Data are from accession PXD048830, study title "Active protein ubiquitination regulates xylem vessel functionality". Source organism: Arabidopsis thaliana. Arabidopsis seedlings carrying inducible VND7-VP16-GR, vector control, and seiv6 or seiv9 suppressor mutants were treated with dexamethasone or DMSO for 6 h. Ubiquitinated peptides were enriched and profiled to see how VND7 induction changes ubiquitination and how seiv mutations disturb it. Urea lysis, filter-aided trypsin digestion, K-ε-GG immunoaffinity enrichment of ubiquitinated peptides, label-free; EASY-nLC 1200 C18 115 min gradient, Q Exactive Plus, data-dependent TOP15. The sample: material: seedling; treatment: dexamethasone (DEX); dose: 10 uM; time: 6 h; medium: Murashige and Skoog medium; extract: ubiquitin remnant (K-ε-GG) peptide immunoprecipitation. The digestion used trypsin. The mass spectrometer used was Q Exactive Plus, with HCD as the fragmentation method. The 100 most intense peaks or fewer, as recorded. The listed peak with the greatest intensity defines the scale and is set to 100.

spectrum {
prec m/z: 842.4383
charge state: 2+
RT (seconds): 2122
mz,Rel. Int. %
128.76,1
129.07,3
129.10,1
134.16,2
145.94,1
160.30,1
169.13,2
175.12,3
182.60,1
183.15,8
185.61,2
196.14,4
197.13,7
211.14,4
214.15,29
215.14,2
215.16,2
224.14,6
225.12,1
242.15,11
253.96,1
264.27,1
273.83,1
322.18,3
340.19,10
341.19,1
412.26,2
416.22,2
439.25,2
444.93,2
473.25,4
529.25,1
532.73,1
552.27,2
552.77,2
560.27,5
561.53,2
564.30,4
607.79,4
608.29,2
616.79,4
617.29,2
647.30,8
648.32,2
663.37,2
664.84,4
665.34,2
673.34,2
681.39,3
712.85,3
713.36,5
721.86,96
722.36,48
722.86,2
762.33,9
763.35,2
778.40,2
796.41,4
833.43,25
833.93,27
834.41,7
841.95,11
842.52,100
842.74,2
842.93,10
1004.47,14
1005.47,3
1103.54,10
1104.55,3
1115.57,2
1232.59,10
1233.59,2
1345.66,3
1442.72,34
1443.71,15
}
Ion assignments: 175.12 = y1; 183.15 = internal IP-28; 211.14 = internal IP; 214.15 = a2; 215.16 = a2+i; 224.14 = b2-18; 225.12 = b2-17; 242.15 = b2; 322.18 = b3-17; 340.19 = internal PIE; 416.22 = y4; 439.25 = internal PIEV; 473.25 = y5; 552.27 = y10(2+); 560.27 = y6; 564.30 = b5-17; 607.79 = y11-18(2+); 608.29 = y11-18(2+)+i; 616.79 = y11(2+); 647.30 = y7; 663.37 = b6-17; 673.34 = y12(2+); 681.39 = internal PIEVK[+114.0429]; 712.85 = y13-18(2+); 713.36 = y13-17(2+); 721.86 = y13(2+); 722.36 = y13(2+)+i; 722.86 = y13(2+)+2i; 762.33 = y8; 778.40 = y14(2+); 796.41 = internal PIEVK[+114.0429]D; 833.43 = p-18(2+); 833.93 = p-18(2+)+i; 1004.47 = y9; 1005.47 = y9+i; 1103.54 = y10; 1104.55 = y10+i; 1232.59 = y11; 1233.59 = y11+i; 1345.66 = y12; 1442.72 = y13; 1443.71 = y13+i
Top candidate: QIPIEVK[+114.0429]DSSGPSGR [99%]
Molecular formula: C70H118N22O26; Calculated mass: 1682.8588 Da; Error: +1.9 ppm; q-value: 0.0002; Observed mass: 1682.862 Da; Residues the ladder does not order: P12-G14